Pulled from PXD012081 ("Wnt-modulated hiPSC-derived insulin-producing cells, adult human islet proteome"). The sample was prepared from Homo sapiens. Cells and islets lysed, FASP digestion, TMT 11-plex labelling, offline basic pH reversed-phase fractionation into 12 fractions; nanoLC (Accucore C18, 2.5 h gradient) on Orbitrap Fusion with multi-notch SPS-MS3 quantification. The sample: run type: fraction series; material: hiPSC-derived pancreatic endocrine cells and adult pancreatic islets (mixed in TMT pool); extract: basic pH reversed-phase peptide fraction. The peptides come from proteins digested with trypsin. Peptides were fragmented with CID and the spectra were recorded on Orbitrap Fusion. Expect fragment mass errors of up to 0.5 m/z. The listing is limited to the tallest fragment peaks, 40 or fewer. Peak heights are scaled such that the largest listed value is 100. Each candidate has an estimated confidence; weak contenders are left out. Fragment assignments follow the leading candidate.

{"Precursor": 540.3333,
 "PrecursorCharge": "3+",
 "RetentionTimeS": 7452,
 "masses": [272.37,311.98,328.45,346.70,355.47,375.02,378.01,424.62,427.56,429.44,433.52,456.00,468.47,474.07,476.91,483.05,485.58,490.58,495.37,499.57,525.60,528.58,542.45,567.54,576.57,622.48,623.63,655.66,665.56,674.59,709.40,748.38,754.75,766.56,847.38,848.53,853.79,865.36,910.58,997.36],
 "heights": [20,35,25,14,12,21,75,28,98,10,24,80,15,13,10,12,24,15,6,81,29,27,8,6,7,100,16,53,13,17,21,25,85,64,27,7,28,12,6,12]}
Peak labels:
ion	m/z
y_2 +PR	272.37
y_4 +PV	468.47
y_5 +G	525.60
y_6 +P	622.48
y_6++	311.98
y_7++ +S	355.47
y_8 +G	766.56
y_9++ +V	433.52
y_10++ +V	483.05
b_2 +[TMT6plex]-AQ	429.44
b_3 +L	542.45
b_4 +L	655.66
b_4++	328.45
b_5 +V	754.75
b_5++	378.01
b_6 +V	853.79
b_6++	427.56
b_7 +G	910.58
b_7++	456.00
b_8++ +S	499.57
b_10++ +PG	576.57
b_12++ +PV	674.59
y_8-H2O++	375.02
y_9-H2O++	424.62
y_10-H2O++	474.07
b_8-H2O++	490.58
b_10-H2O++	567.54
b_12-H2O++	665.56
y_6 13C	623.63
Call: [TMT6plex]-AQLLVVGSPGPVPR
Match confidence: confident
Next best: nothing close
Elemental formula: C71[13C]4H128N19[15N]O19
Calculated monoisotopic mass: 1617.9769 Da
Cleavages seen: 10 of 13
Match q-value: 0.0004
Source protein: Neural cell adhesion molecule L1 (L1CAM, P32004)
Taxon: Homo sapiens
Observed mass: 1617.978 Da
Residues whose order the peaks leave open: A1-Q2, P11-V12, P13-R14